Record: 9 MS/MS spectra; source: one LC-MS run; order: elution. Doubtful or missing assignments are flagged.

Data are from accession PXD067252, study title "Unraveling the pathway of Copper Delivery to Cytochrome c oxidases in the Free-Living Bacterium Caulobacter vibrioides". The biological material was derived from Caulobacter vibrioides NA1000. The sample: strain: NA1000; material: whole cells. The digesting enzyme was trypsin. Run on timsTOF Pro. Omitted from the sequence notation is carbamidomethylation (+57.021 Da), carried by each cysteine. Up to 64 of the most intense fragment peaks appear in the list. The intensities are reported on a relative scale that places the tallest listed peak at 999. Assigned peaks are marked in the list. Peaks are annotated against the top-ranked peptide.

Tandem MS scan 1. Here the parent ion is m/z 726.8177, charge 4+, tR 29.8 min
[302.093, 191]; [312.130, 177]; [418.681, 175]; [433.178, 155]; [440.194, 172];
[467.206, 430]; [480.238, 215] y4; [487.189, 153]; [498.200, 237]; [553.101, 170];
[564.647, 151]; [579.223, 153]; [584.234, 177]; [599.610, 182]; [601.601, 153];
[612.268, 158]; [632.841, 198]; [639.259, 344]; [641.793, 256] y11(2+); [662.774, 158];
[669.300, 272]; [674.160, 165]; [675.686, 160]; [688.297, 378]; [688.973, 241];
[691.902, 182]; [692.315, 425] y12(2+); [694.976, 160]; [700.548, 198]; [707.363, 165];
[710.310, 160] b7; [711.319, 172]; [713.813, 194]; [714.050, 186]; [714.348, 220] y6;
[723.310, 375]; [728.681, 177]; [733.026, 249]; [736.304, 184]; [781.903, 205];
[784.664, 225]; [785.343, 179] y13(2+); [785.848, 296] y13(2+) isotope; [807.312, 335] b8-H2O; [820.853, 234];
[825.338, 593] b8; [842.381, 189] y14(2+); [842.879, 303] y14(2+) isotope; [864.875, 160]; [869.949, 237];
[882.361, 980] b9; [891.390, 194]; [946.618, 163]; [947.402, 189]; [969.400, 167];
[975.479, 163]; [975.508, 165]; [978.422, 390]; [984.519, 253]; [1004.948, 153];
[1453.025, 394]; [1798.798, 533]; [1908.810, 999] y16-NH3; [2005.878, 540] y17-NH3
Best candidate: LGHDTDADGPQNNWTTQSDHYAFGEK
Estimated confidence: 0.90
Could also be: none found
Calculated monoisotopic mass: 2903.2383 Da
Organism: Caulobacter vibrioides
Neutral mass: 2903.242 Da

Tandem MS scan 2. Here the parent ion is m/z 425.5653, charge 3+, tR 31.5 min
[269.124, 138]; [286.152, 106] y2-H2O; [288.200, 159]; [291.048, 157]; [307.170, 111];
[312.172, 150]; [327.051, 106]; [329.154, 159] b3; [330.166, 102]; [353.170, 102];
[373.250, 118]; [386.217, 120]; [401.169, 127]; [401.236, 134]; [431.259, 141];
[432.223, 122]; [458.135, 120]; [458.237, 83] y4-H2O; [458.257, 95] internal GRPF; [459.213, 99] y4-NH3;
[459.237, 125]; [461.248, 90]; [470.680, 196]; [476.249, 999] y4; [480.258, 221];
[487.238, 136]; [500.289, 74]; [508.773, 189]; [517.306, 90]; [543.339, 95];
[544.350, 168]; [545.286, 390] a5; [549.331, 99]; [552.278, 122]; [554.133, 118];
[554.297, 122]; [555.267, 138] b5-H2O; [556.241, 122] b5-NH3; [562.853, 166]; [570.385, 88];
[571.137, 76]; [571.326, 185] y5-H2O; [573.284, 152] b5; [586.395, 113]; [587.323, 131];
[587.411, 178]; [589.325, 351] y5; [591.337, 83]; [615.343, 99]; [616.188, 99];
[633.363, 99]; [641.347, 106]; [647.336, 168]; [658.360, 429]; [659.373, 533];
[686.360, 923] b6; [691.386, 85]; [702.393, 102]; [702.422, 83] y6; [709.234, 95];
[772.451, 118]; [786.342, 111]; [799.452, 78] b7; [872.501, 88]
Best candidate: DGRPFLITAER
Estimated confidence: 0.90
Could also be: none found
Calculated monoisotopic mass: 1273.6779 Da
Organism: Caulobacter vibrioides
Neutral mass: 1273.674 Da

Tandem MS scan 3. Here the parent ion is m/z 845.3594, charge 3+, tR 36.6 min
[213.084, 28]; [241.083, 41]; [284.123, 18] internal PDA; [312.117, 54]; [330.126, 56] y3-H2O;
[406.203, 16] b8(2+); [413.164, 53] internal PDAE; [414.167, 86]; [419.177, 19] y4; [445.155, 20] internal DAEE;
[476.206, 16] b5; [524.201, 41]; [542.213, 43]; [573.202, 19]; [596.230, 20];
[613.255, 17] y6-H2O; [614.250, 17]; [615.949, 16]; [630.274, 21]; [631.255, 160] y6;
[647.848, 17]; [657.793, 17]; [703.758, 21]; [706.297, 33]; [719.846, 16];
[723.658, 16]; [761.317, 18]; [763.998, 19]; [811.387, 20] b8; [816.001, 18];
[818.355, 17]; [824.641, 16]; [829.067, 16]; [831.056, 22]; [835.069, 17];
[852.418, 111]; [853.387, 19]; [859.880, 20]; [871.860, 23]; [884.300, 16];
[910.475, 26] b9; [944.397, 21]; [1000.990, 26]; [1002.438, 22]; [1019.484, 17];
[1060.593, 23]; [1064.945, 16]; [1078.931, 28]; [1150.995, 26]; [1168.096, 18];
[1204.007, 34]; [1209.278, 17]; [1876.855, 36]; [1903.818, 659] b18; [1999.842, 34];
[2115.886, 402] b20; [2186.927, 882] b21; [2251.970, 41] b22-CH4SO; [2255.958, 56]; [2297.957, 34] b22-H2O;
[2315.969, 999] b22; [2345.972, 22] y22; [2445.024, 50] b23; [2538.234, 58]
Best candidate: STTGEVVHVDAGFHM[+15.9949]MGMPDAEEA
Estimated confidence: 0.40
Could also be: STTGEVVHVDAGFHMM[+15.9949]GMPDAEEA (0.40); STTGEVVHVDAGFHMMGM[+15.9949]PDAEEA (0.10)
The fragments leave the site open.
Organism: Caulobacter vibrioides
Neutral mass: 2533.056 Da

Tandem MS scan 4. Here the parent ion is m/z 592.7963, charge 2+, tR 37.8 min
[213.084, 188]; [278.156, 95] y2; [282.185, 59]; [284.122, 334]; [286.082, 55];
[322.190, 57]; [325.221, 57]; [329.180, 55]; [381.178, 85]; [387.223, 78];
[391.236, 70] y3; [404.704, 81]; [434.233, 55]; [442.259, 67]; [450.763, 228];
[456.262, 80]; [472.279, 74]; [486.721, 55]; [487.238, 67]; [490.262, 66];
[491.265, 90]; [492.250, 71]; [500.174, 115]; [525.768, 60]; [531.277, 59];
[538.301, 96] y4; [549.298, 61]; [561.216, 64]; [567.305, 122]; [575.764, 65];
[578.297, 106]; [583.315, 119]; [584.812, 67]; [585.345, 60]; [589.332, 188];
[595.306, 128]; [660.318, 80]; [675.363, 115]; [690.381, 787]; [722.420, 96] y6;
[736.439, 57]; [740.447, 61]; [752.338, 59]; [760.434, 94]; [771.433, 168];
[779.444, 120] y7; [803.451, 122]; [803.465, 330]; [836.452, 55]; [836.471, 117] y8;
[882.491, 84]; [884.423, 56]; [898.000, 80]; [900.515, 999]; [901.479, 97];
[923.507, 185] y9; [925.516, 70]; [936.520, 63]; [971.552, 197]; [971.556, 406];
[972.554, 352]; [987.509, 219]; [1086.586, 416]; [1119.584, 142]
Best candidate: NM[+15.9949]SGGIAFLMK
Estimated confidence: 0.90
Could also be: none found
Calculated monoisotopic mass: 1183.5730 Da
Organism: Caulobacter vibrioides
Neutral mass: 1183.578 Da

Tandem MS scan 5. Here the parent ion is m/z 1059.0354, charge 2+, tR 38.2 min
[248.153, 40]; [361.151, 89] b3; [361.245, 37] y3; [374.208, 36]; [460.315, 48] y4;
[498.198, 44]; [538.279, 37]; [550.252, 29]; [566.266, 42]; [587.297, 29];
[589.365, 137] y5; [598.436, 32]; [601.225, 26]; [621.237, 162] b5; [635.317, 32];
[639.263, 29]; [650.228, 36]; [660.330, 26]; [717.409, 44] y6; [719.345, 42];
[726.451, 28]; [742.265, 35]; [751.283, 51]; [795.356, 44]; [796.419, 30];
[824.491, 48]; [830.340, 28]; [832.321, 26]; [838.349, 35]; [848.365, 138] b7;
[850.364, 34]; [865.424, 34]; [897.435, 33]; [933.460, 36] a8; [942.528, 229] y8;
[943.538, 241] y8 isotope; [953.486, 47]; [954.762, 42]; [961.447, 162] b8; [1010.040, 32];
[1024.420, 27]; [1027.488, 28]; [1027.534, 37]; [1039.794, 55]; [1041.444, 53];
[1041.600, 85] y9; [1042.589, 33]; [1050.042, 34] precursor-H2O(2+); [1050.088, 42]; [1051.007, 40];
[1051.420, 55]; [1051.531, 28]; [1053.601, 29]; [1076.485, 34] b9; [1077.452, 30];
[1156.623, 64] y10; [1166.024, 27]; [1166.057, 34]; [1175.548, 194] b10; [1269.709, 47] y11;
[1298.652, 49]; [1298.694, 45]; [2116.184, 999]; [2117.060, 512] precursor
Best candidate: VNM[+15.9949]MEQVLDVPQQEVITK
Estimated confidence: 0.90
Could also be: VNMM[+15.9949]EQVLDVPQQEVITK (0.10)
The fragments leave the site open.
Calculated monoisotopic mass: 2116.0544 Da
Organism: Caulobacter vibrioides
Neutral mass: 2116.056 Da

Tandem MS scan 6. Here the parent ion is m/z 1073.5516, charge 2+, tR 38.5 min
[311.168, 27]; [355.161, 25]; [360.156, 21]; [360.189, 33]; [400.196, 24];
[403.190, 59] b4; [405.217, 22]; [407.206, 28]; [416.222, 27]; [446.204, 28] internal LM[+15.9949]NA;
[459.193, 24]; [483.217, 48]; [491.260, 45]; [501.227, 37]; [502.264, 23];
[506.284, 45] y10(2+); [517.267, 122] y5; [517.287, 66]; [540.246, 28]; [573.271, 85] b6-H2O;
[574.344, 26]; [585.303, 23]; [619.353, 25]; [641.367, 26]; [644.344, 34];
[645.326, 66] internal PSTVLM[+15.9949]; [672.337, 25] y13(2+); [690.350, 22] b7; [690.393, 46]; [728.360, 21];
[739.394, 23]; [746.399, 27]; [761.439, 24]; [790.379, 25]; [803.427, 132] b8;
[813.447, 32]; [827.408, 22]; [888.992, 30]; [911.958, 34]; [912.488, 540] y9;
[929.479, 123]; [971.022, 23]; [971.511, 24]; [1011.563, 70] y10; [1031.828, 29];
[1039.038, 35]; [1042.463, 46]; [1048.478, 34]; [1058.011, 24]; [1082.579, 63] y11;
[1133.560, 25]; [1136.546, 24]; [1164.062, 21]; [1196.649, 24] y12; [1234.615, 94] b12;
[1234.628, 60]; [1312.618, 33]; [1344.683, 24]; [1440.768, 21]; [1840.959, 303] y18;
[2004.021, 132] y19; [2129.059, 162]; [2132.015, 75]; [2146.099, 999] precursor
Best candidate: AAYPSTVLM[+15.9949]NAVPAQVAGVDR
Estimated confidence: 0.99
Could also be: none found
Calculated monoisotopic mass: 2145.0888 Da
Organism: Caulobacter vibrioides
Neutral mass: 2145.089 Da

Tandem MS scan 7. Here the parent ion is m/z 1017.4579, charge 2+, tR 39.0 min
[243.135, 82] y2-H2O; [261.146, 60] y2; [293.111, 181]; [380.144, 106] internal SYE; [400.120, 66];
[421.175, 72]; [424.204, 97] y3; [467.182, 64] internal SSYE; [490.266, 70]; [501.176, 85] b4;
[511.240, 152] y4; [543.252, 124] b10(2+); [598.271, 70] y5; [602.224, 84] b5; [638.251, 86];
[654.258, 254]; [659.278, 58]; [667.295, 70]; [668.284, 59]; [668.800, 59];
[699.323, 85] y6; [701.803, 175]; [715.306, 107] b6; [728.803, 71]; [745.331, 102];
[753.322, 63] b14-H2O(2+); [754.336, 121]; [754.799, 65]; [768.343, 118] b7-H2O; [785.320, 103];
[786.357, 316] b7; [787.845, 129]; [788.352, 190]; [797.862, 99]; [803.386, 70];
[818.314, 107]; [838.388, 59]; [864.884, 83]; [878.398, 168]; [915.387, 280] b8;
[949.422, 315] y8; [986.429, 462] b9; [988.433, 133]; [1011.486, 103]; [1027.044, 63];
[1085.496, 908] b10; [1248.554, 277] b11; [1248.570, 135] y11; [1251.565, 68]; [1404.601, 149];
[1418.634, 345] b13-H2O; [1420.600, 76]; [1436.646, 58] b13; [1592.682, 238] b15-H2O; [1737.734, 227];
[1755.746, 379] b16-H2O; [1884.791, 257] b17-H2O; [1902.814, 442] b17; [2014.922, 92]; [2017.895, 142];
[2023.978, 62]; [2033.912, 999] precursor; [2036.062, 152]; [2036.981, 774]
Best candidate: TM[+15.9949]DHTLAEAVYSTSSYEI
Estimated confidence: 0.99
Could also be: none found
Calculated monoisotopic mass: 2032.8936 Da
Organism: Caulobacter vibrioides
Neutral mass: 2032.901 Da

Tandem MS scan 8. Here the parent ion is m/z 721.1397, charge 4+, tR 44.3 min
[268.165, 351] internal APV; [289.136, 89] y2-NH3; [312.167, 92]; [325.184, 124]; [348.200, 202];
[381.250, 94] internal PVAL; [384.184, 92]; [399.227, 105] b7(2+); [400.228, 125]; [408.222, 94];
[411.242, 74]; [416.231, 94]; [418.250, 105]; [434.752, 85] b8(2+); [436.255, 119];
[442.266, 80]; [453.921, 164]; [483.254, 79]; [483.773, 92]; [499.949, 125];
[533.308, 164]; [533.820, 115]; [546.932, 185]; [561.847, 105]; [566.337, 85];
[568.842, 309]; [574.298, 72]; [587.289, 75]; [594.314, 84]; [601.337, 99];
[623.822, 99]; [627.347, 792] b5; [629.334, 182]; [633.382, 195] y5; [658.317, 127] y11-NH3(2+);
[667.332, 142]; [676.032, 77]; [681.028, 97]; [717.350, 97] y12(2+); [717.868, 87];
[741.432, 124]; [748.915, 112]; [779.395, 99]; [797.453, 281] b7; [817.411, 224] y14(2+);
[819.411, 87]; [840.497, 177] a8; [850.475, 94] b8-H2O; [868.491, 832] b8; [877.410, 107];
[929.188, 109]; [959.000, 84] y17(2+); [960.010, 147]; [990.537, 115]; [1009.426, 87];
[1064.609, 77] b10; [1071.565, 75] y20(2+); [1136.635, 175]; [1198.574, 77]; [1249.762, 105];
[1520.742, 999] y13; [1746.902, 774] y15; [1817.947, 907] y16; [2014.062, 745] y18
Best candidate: RVEELIGAPVALLSTSPERDDTILMR
Estimated confidence: 0.90
Could also be: none found
Calculated monoisotopic mass: 2880.5379 Da
Organism: Caulobacter vibrioides
Neutral mass: 2880.530 Da

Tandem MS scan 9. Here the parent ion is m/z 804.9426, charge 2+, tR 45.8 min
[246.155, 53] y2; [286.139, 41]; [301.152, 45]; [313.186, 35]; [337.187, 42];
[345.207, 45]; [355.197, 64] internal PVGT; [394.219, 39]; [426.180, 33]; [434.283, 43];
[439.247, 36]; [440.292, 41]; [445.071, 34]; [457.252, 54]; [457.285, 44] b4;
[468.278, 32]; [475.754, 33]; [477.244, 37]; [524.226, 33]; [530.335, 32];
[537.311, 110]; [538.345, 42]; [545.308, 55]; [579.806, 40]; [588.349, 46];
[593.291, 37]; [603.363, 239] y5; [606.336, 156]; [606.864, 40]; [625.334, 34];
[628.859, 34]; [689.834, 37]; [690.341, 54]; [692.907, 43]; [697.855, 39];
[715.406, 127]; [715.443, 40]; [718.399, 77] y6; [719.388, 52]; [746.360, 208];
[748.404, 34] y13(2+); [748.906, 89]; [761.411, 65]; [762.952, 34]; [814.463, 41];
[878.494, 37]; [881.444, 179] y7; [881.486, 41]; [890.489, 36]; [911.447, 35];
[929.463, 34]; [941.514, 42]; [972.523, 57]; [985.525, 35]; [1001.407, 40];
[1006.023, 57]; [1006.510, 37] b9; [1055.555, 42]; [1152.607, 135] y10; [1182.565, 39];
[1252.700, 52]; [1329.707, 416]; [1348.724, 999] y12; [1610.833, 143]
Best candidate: LFPVGTLYDPFIAR
Estimated confidence: 0.99
Could also be: none found
Calculated monoisotopic mass: 1607.8712 Da
Organism: Caulobacter vibrioides
Neutral mass: 1607.871 Da